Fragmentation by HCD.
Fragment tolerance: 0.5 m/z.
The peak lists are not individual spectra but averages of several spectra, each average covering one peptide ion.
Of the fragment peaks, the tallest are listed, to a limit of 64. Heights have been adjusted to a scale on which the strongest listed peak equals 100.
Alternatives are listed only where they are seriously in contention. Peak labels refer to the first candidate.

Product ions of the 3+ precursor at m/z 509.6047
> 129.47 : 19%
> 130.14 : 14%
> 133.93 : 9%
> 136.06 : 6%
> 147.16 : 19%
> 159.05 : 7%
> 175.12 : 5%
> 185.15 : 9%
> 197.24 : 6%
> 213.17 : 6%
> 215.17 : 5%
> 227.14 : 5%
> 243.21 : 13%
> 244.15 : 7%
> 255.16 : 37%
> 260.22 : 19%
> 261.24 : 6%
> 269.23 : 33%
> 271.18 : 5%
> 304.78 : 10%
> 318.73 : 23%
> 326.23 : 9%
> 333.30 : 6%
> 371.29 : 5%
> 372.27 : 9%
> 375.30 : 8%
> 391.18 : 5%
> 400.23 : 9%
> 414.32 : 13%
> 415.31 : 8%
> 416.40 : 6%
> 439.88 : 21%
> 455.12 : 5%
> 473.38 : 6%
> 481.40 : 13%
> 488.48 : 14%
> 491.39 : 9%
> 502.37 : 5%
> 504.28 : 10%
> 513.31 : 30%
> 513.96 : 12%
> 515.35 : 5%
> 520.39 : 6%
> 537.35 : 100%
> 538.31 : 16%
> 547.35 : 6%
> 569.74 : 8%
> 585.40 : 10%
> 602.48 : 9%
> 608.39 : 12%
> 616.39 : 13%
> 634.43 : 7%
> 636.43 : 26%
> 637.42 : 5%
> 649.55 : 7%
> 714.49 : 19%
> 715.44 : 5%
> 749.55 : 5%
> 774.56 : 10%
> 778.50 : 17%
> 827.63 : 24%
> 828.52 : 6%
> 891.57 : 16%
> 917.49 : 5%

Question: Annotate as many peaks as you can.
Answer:
147.16: y1 +K
260.22: y2 +L
502.37: y4 +LE
649.55: y5 +M[Oxidation]
778.50: y6 +E
891.57: y7 +L
271.18: b2 +NR
400.23: b3 +E
537.35: b4 +H
269.23: b4++
636.43: b5 +V
318.73: b5++
749.55: b6 +L
375.30: b6++
439.88: b7++ +E
513.31: b8++ +M[Oxidation]
569.74: b9++ +L
634.43: b10++ +E
130.14: y1-NH3
371.29: y3-H2O
520.39: b4-NH3
608.39: a5
243.21: a2 or y2-NH3
372.27: a3 or y3-NH3
538.31: b4 M+1
637.42: b5 M+1

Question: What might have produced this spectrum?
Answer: NREHVLEM[Oxidation]LELK [firm]

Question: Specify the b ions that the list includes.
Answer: b2, b3, b4, b5, b6, b7, b8, b9 and b10.

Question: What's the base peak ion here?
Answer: That peak, m/z 537.35, is b4: the first 4 residues (NREH), charge 1+.

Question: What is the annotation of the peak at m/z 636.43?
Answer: m/z 636.43 is identified as b5, representing the first 5 residues (NREHV), charge 1+.

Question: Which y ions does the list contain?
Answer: y1, y2, y4, y5, y6 and y7.